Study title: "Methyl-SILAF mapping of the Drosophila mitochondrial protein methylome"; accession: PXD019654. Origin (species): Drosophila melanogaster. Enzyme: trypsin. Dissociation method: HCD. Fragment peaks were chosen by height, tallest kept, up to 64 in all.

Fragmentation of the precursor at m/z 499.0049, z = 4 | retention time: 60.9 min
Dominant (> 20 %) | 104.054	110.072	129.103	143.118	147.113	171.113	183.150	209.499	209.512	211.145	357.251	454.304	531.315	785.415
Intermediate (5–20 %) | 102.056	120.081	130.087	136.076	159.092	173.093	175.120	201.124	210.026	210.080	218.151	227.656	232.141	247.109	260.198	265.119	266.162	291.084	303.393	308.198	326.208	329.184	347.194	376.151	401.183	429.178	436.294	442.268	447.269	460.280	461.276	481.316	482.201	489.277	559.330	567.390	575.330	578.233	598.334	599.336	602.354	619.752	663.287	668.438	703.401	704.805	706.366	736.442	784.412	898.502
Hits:
1. AVVEHHGHDNNDTLPPLK | 0.90
Cleavages seen: 7 of 17 | Source protein: [Pyruvate dehydrogenase (acetyl-transferring)] kinase, mitochondrial (Pdk, P91622) | Position in protein: 261-278 | Measured neutral mass: 1991.990 Da | Stretches of unproven order: A1-V2, V3-D12
Peak identities:
102.056 imm E
110.072 imm H
129.103 y1-H2O
130.087 y1-NH3
143.118 a2
147.113 y1
171.113 b2
227.656 y4^2+
260.198 y2
308.198 int. LPP
326.208 y6-NH3^2+
357.251 y3
436.294 y4-H2O
454.304 y4
567.390 y5
663.287 b12^2+
668.438 y6
704.805 b13-H2O^2+